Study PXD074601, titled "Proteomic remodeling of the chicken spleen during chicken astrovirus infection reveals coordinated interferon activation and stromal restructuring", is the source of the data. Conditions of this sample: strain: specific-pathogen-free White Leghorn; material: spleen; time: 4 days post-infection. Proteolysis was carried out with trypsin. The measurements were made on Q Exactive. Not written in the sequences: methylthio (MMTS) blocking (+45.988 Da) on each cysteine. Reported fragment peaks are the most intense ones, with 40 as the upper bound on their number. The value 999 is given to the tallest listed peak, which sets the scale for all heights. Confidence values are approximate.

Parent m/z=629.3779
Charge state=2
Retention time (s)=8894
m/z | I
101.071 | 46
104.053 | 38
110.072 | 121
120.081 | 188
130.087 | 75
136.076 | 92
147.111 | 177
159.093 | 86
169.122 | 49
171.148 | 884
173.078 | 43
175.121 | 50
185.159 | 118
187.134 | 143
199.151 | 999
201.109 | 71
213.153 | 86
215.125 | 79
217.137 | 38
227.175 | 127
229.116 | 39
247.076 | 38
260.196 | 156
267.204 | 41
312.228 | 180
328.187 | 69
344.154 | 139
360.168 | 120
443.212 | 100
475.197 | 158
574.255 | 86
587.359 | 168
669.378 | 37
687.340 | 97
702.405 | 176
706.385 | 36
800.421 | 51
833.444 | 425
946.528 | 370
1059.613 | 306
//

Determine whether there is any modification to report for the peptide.
No, nothing to report.

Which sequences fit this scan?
{"VVILMDLDVLK": "99%"}

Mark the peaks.
147.111 = y1, 260.196 = y2, 702.405 = y6, 833.444 = y7, 946.528 = y8, 1059.613 = y9, 312.228 = b3, 130.087 = y1-NH3, 171.148 = a2, 227.175 = int. IL, 247.076 = int. MD, 328.187 = int. LDV, 443.212 = int. DLDV, 104.053 = M immonium